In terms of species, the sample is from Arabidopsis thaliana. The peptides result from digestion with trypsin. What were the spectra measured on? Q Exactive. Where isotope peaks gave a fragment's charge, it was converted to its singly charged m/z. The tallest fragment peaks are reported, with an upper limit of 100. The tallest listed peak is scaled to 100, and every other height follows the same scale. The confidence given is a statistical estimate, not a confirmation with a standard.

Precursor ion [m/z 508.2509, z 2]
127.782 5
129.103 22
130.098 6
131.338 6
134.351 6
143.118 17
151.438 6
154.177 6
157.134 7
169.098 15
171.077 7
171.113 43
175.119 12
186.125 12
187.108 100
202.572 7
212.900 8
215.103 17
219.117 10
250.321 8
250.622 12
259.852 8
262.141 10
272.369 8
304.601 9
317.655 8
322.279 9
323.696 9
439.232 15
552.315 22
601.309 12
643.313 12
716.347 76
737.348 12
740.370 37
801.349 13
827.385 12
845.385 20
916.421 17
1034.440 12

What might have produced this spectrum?
VAEPEVEDK - 99%

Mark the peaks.
262.141 [y2] | 716.347 [y6] | 845.385 [y7] | 916.421 [y8] | 171.113 [b2] | 129.103 [y1-H2O] | 827.385 [y7-H2O] | 143.118 [a2]

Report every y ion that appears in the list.
y2, y6, y7 and y8.

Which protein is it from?
DEK domain-containing chromatin-associated protein 4 (DEK4, F4K4Y5), residues 230 to 238 (shared; other genes: 4).

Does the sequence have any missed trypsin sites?
No site was missed.